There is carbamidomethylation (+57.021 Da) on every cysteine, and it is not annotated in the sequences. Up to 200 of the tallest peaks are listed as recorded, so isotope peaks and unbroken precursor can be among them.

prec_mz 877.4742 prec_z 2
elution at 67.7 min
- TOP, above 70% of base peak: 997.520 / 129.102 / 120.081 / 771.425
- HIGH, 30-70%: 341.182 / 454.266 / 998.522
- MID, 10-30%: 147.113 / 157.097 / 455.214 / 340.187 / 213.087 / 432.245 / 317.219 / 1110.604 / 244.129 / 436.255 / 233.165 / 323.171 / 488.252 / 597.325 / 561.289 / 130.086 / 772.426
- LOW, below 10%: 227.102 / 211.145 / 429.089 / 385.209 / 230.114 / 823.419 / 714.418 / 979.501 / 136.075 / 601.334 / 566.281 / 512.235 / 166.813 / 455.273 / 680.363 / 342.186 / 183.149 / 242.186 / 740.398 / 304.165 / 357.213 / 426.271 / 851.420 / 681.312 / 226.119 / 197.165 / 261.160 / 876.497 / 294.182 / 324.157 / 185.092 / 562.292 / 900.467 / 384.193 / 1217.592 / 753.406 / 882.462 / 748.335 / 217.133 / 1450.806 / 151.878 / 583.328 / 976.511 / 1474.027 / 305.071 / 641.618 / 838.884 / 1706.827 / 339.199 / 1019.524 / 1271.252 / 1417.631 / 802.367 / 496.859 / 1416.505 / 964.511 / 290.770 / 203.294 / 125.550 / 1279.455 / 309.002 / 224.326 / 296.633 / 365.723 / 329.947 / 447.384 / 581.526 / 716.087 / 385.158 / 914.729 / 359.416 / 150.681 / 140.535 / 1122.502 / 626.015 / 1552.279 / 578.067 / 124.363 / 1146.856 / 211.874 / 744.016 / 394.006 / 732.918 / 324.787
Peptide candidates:
* (carb)-LFPDKLPEPLEDGLK (confidence 99%)
Formula: C81H128N18O25
Explained intensity: 73%
Cleavages seen: 10 of 14
Protein match: Transcription factor 7 (TCF7, P36402)
Location: 94-108
Organism: Homo sapiens
Observed mass: 1752.934 Da
Ions assigned: 997.520 is y9+, 129.102 is a1+, 120.081 is imm(F), 771.425 is y7+, 341.182 is int(PDK), 454.266 is int(PDKL), 998.522 is y9+ isotope, 147.113 is y1+, 157.097 is b1+, 455.214 is int(PLED), 340.187 is int(LPE), 213.087 is int(PD), 432.245 is y4+, 317.219 is y3+, 1110.604 is y10+, 244.129 is int(DK), 488.252 is int(FPDK), 561.289 is y5+, 130.086 is y1-NH3+, 772.426 is y7+ isotope, 227.102 is int(PE), 211.145 is int(LP), 979.501 is y9-H2O+, 566.281 is int(PEPLE), 512.235 is int(PLEDG), 455.273 is int(PDKL) isotope, 680.363 is int(PDKLPE), 342.186 is int(PDK) isotope, 183.149 is int(LP-CO), 242.186 is y2-H2O+, 740.398 is b6-NH3+, 304.165 is b2+, 357.213 is int(DKL), 681.312 is int(PEPLED), 324.157 is int(PEP), 185.092 is int(PD-CO), 562.292 is y5+ isotope, 900.467 is y8+, 882.462 is y8-H2O+

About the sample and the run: Sample species: Homo sapiens. The sample: clinical group: histologically normal; time: adult; material: CD4+ T cells; extract: basic reversed-phase peptide fractionation; method: basic reversed-phase fractionation, LTQ Orbitrap Velos; fraction: 23. Enzyme used for proteolysis: trypsin. Fragmentation method: HCD.